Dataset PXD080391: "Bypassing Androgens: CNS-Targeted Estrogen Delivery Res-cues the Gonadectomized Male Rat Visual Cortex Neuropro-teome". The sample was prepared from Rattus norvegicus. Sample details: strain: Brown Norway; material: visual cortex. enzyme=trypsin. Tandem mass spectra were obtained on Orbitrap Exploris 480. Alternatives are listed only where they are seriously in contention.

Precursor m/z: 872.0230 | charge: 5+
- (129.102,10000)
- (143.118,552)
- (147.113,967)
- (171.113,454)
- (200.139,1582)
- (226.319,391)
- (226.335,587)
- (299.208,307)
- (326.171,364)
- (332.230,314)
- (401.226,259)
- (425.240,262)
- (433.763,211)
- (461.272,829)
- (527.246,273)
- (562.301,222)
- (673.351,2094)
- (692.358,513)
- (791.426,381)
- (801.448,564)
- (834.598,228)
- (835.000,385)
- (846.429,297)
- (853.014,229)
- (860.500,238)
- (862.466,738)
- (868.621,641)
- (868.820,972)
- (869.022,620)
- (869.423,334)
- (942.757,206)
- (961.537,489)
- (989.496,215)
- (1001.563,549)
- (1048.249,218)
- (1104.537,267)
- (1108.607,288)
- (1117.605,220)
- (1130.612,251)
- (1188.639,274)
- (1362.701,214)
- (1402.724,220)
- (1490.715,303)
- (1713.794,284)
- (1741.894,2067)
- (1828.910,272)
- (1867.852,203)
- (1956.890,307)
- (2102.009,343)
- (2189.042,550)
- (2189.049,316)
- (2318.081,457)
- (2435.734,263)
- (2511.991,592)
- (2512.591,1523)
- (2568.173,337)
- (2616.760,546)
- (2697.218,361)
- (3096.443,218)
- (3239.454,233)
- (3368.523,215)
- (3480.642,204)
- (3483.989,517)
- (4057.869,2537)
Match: VAKPDLVHQEAVDKEESYESSGEHESLTMESLKPDEGKK
How sure: 99%
Theoretical neutral mass: 4355.0751 Da
Precursor error: +0.8 ppm
Cleavages seen: 23 of 38
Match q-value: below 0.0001
Protein match: Microtubule-associated protein 2 (Map2, P15146)
Organism: Rattus norvegicus
Order taken from the database: V1-A2, P4-H8, V12-D13, S17-Y18, S21-E23, E25-L27, T28-M29, S31-L32, P34-D35, G37-K38
Explained peaks: {"129.102": "y1-H2O", "143.118": "a2", "147.113": "y1", "171.113": "b2", "299.208": "b3", "326.171": "internal-PDL", "332.230": "y3", "401.226": "y7^2", "425.240": "internal-PDLV", "461.272": "y4", "527.246": "internal-PDEGK", "562.301": "internal-PDLVH", "673.351": "y6", "801.448": "y7", "846.429": "y15^2", "860.500": "b8", "868.621": "precursor-NH3^5", "868.820": "precursor-NH3^5 M+1", "869.022": "precursor-NH3^5 M+2", "942.757": "y25^3", "1001.563": "y9", "1117.605": "b10", "1130.612": "y10", "1188.639": "b11", "1362.701": "y12", "1402.724": "b13", "1828.910": "y16", "2102.009": "y19", "2189.042": "y20", "2318.081": "y21", "2568.173": "y23", "2697.218": "y24", "3368.523": "y30", "4057.869": "y36"}